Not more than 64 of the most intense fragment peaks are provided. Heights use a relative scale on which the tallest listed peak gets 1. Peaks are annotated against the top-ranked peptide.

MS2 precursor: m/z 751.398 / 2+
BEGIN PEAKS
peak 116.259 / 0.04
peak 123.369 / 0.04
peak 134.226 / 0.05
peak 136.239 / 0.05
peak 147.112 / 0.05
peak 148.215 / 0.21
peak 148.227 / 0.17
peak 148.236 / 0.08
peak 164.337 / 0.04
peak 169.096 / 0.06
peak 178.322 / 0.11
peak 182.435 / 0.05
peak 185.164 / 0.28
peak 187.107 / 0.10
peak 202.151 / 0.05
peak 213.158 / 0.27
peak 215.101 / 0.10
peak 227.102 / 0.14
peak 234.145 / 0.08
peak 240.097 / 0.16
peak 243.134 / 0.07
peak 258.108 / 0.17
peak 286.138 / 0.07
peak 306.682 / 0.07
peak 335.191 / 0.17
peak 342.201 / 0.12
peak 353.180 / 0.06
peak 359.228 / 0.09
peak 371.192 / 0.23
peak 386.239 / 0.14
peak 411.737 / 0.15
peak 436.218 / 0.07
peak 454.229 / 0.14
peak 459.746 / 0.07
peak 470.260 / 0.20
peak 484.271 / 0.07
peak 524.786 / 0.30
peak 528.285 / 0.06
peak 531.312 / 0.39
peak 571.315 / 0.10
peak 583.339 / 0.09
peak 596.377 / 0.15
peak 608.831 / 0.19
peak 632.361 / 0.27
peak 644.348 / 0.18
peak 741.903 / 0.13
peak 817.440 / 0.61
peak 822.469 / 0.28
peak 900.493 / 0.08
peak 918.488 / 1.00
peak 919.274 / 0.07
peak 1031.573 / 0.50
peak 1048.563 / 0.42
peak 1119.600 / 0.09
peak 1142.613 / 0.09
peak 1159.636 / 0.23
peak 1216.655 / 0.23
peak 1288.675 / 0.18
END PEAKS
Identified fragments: y1+ at 147.112, a2+ at 187.107, b2+ at 215.101, b3+ at 286.138, y4+ at 386.239, y8++ at 411.737, b5-H2O+ at 436.218, b5+ at 454.229, y10++ at 524.786, y6+ at 596.377, y12++ at 608.831, y13++ at 644.348, y8+ at 822.469, y10+ at 1048.563, y11+ at 1119.600, y12+ at 1216.655
Call: DVAPAPEPEPLPAAK
Confidence: 0.99
Theoretical neutral mass: 1500.7824 Da | Cleavages seen: 8 of 14 | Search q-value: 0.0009 | Measured neutral mass: 1500.781 Da | Order not fixed by the main ion series: D1-V2, P6-E7, P8-E9, P10-L11, P12-A14

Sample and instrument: Organisms in this study: Yarrowia lipolytica and Rhodotorula toruloides. Conditions of this sample: strain: IFO0880; material: cells; method: label-free data-dependent acquisition, Orbitrap Fusion Lumos. Digestion protease: trypsin. Ion dissociation was performed by HCD.